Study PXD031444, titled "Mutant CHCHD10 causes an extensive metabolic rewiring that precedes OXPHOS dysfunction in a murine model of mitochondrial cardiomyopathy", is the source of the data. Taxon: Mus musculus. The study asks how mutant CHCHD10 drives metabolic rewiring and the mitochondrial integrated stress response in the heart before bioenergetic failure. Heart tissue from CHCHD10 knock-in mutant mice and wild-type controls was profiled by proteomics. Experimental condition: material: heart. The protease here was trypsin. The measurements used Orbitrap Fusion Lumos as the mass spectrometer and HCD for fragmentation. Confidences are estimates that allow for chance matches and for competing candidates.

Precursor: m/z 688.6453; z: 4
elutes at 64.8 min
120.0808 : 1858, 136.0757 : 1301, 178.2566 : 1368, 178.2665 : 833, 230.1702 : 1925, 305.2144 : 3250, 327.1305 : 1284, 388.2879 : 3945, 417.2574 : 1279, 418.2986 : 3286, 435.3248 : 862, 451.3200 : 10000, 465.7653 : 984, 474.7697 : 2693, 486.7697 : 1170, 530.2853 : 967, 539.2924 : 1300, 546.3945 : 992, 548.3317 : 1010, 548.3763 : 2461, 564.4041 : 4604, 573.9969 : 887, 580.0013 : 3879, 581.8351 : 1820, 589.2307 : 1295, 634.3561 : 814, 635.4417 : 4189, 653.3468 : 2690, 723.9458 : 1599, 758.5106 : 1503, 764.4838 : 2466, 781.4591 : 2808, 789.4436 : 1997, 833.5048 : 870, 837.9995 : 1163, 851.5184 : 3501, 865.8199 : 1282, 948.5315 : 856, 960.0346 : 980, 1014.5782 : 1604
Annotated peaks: 451.3200: y1 | 564.4041: y2 | 635.4417: y3 | 764.4838: y4 | 851.5184: y5 | 1014.5782: y6 | 723.9458: y7^2 | 781.4591: y8^2 | 837.9995: y9^2 | 960.0346: y11^2 | 546.3945: b2 | 833.5048: b5 | 417.2574: b5^2 | 948.5315: b6 | 474.7697: b6^2 | 539.2924: b7^2 | 653.3468: b9^2 | 580.0013: b10^3 | 634.3561: b11^3 | 465.7653: b6-H2O^2 | 530.2853: b7-H2O^2 | 136.0757: Imm-Y | 305.2144: cleaved tag
Possible sequences:
1. LK(tmtpro)GTEDELDK(tmtpro)YSEALK(tmtpro)	0.99
Modified residues: a TMTpro tag on K2, a TMTpro tag on K10 and a TMTpro tag on K16
Molecular formula: C104[13C]21H206N22[15N]6O39
Intensity explained: 66%
Bonds covered: 12 of 15
Neutral mass: 2750.552 Da
Residues the ladder does not order: L1-K2, G3-E5